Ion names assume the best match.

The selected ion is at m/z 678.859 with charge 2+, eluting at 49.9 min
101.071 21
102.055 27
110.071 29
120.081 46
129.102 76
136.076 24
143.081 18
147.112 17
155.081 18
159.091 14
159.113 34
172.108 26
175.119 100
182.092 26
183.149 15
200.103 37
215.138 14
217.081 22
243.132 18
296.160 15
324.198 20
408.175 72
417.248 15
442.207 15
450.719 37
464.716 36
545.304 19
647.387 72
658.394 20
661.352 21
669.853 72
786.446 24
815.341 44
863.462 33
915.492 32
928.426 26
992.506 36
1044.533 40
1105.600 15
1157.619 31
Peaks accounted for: 175.119: y1; 417.248: y3; 545.304: y4; 658.394: y5; 786.446: y6; 915.492: y7; 1044.533: y8; 1157.619: y9; 200.103: b2; 182.092: b2-H2O; 296.160: b3-NH3; 101.071: a1; 172.108: a2; 669.853: prec-H2O++; 102.055: immonium E
First choice: QAIEEQLQLER
Conf.: almost certain, 99%
Elemental formula: C57H97N17O21
Calculated monoisotopic mass: 1355.7045 Da
Explained intensity: 40%
Protein: Trichoplein keratin filament-binding protein (TCHP, Q9BT92)
Location: 330-340
Species: Homo sapiens
Residues the ladder does not order: Q1-A2, L9-E10
Probably co-isolated: YRHDENILESEPIVYR (3+), giving 647.387: y5; 815.341: b6; 863.462: y7; 928.426: b7; 992.506: y8

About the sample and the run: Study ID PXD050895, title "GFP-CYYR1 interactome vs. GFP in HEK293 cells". Organism(s): Homo sapiens. Digestion of the proteins employed trypsin. Data were collected with HCD fragmentation on Q Exactive HF-X.